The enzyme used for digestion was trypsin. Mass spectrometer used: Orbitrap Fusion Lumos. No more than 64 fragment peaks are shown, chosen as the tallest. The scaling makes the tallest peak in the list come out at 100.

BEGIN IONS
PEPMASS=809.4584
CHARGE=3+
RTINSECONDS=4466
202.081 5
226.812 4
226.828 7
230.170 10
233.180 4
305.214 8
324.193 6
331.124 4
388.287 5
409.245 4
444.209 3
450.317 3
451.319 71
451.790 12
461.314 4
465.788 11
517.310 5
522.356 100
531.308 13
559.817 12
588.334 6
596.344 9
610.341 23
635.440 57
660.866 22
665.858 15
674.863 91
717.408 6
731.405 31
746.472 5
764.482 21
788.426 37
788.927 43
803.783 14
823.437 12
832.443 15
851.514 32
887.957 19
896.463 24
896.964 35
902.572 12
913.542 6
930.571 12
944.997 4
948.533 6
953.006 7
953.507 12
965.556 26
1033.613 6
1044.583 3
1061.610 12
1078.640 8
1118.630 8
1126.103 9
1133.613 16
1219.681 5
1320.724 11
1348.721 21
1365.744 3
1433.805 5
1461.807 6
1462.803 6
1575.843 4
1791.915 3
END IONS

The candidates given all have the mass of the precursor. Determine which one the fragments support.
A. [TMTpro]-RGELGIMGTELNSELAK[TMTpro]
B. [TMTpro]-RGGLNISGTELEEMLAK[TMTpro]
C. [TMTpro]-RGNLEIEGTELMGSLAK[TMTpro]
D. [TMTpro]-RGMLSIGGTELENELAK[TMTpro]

A: [TMTpro]-RGELGIMGTELNSELAK[TMTpro]. b and y ions matched to peaks: 28 for A, 7 for B, 7 for C and 8 for D.

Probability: 99%
Ions assigned:
y2	522.356
b10(2+)	674.863
y1	451.319
y3	635.440
b12(2+) M+1	788.927
b12(2+)	788.426
b14(2+) M+1	896.964
y5	851.514
b11(2+)	731.405
y6	965.556
b14(2+)	896.463
b9(2+)	610.341
b10	1348.721
y4	764.482
b14-NH3(2+)	887.957
b10-H2O(2+)	665.858
precursor-NH3(3+)	803.783
b7(2+)	531.308
b7	1061.610
a6	902.572
b8(2+)	559.817
b6	930.571
b15(2+) M+1	953.507
b6(2+)	465.788
a10	1320.724
b8	1118.630
whole tag	305.214
y7	1078.640
b15(2+)	953.006
y6-NH3	948.533
b6-NH3	913.542
b11 M+1	1462.803
a7	1033.613
b3(2+)	324.193
b11	1461.807
internal-NS	202.081
y4-H2O	746.472
a11	1433.805
b9	1219.681
internal-NSE	331.124
b12	1575.843
b5(2+)	409.245
b1	461.314
b7-NH3	1044.583
b14	1791.915
internal-ELNS	444.209
y10	1365.744